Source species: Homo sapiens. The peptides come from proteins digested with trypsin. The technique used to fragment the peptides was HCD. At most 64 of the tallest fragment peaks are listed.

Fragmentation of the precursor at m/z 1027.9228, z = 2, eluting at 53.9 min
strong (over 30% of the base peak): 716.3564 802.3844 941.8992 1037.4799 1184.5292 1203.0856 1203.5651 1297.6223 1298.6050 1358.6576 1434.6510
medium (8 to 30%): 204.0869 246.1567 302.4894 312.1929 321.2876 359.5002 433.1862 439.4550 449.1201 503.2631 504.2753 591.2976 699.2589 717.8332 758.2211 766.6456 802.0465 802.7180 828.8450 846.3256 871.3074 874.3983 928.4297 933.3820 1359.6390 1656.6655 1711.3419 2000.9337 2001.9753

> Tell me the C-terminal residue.
Arginine, symbol R.

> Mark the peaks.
{"246.16": "y2+", "503.26": "y4+", "699.26": "int PEC[Cysteinyl]HL", "717.83": "y11++", "758.22": "b6+", "828.85": "y12++", "846.33": "int PEC[Cysteinyl]HLF", "871.31": "b7+", "874.40": "y7+", "933.38": "y14-NH3++", "941.90": "y14++", "1037.48": "y8+", "1184.53": "y9+", "1297.62": "y10+", "1434.65": "y11+", "1656.67": "y12+"}

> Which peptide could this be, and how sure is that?
GDPEC[Cysteinyl]HLFYNEQQEAR (high)

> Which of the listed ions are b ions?
b6 and b7.

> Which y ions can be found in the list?
y2, y4, y7, y8, y9, y10, y11, y12 and y14.

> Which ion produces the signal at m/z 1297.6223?
The ion at m/z 1297.6223 is y10+, corresponding to the last 10 residues (LFYNEQQEAR), charge 1+.